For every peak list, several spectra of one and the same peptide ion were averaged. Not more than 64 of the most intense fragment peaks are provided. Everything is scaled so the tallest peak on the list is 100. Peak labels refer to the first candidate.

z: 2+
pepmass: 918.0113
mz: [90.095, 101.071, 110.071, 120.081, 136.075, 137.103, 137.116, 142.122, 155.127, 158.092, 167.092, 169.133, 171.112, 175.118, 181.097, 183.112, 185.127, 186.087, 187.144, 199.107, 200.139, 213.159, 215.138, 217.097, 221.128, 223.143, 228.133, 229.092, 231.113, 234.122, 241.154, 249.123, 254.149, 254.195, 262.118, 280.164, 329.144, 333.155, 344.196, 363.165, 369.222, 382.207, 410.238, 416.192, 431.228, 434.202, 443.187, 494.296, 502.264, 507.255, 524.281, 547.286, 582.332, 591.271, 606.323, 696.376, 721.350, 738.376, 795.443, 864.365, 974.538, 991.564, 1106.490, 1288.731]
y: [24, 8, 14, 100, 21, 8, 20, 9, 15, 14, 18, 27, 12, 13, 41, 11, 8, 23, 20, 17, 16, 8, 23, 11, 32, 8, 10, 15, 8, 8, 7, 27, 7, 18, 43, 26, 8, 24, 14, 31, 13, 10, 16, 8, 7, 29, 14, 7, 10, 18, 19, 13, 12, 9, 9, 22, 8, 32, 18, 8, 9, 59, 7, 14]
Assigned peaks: 120.081 [imm F], 137.116 [y1-H2O], 155.127 [y1], 187.144 [a2], 215.138 [b2], 254.195 [y2], 329.144 [internal NVD], 333.155 [internal FNA], 344.196 [b3-H2O], 363.165 [internal TFN], 369.222 [y3], 410.238 [internal PVVN], 434.202 [internal TFNA], 443.187 [internal NNVD], 494.296 [internal PTVPV], 524.281 [internal PVVNN], 547.286 [b5], 582.332 [y5], 696.376 [y6], 795.443 [y7], 974.538 [y9-NH3], 991.564 [y9], 1288.731 [y12]
Suggested sequence: ITFNAPTVPVVNNVDVK[Label:13C(6)15N(2)] 99%
Modified residues: a heavy SILAC label on K17
Theoretical neutral mass: 1834.0080 Da
Bond coverage: 9 of 16
Protein's organism: Escherichia coli
Order not fixed by the main ion series: I1-T2, F3-A5, P6-V8, P9-V10, N13-V14

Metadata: The sample was taken from Escherichia coli. The method of fragmentation was HCD.